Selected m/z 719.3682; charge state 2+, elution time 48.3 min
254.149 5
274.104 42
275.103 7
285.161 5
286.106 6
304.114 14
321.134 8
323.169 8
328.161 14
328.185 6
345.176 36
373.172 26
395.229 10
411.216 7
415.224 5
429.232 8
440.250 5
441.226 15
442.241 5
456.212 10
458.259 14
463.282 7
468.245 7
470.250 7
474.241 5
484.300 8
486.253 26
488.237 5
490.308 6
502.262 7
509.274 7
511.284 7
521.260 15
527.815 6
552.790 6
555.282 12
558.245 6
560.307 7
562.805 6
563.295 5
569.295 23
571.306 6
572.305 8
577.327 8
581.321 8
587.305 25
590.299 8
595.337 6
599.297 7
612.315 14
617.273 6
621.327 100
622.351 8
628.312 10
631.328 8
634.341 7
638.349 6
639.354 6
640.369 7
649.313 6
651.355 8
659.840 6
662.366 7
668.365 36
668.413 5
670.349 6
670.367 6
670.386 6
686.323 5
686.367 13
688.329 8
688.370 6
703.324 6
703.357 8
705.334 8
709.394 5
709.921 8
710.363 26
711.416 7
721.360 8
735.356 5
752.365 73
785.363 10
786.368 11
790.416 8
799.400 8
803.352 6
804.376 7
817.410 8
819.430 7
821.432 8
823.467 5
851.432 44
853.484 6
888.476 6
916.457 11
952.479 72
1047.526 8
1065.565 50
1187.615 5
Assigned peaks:
ion	m/z
b3	274.104
int DVL	328.185
a4	345.176
b4	373.172
y3	395.229
int DVLT	429.232
a5	458.259
b5-H2O	468.245
b5	486.253
b6-H2O	569.295
b6	587.305
y5	621.327
y11-H2O++	631.328
b7-H2O	668.365
b7	686.367
precursor-H2O++	710.363
y6	752.365
b8-H2O	799.400
b8	817.410
y7	851.432
y8	952.479
y9	1065.565
Shortlist:
1. SADVLTVMPEFTK [0.99]
PTMs: none
Monoisotopic mass: 1436.7221 Da
Error: -0.2 ppm
Cleavages seen: 7 of 12
Neutral mass: 1436.722 Da
Order taken from the database: S1-D3, P9-E10, F11-K13

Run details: The sample comes from Phocaeicola dorei CL02T00C15. Recorded for this sample: strain: CL02T00C15; medium: SAB+ broth. Digestion was done with trypsin. These spectra were measured on timsTOF Pro.